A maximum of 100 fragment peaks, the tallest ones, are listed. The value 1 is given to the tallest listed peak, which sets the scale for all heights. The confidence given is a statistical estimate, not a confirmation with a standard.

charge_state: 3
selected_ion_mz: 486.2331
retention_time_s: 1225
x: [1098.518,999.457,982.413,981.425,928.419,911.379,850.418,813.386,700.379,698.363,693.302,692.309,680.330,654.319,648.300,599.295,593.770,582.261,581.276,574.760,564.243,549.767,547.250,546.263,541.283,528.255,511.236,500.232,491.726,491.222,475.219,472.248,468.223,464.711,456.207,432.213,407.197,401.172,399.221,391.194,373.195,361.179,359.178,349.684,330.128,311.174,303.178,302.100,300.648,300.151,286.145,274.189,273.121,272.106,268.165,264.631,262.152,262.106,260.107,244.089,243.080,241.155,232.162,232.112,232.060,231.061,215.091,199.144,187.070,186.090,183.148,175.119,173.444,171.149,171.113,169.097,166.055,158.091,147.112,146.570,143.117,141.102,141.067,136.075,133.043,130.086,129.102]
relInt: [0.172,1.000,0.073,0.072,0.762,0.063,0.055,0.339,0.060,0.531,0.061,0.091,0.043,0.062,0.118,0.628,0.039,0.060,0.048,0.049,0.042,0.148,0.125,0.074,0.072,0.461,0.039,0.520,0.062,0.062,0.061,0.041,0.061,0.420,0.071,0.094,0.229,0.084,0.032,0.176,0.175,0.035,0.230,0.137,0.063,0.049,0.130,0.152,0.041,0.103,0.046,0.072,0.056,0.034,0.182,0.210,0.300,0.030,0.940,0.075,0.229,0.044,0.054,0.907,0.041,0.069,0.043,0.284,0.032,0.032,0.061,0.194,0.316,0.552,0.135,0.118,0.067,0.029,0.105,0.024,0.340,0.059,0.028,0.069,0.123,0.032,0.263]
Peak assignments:
mz,ion
175.119,y1 +R
262.152,y2 +S
391.194,y3 +E
528.255,y4 +H
264.631,y4^2
599.295,y5 +A
300.151,y5^2
698.363,y6 +V
349.684,y6^2
813.386,y7 +D
407.197,y7^2
928.419,y8 +D
464.711,y8^2
999.457,y9 +A
500.232,y9^2
1098.518,y10 +V
549.767,y10^2
260.107,b2 +VC(cam)
359.178,b3 +V
158.091,y1-17
581.276,y5-18
582.261,y5-17
911.379,y8-17
981.425,y9-18
982.413,y9-17
491.222,y9-18^2
232.112,a2
143.117,int(VA-28)
171.113,int(VA)
171.149,int(VV-28)
187.070,int(AD)
199.144,int(VV)
231.061,int(DD)
302.100,int(ADD)
330.128,int(DDV)
133.043,imm C(cam)
491.726,y9-18^2 13C
Leading candidate: VC(cam)VVADDVAHESR
Conf.: 0.99
Precursor mass error: -0.1 ppm | Share of listed intensity explained: 73% | Protein match: 2-hydroxyglutaryl-CoA dehydratase D-component (hgdB, D5RC19) | Protein's organism: Fusobacterium nucleatum

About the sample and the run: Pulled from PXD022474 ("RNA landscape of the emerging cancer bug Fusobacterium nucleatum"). The analysed material came from Fusobacterium nucleatum subsp. nucleatum ATCC 23726. Experimental condition: strain: ATCC 23726. Protein cleavage by trypsin. MS2 spectra: HCD, acquired on Orbitrap Fusion.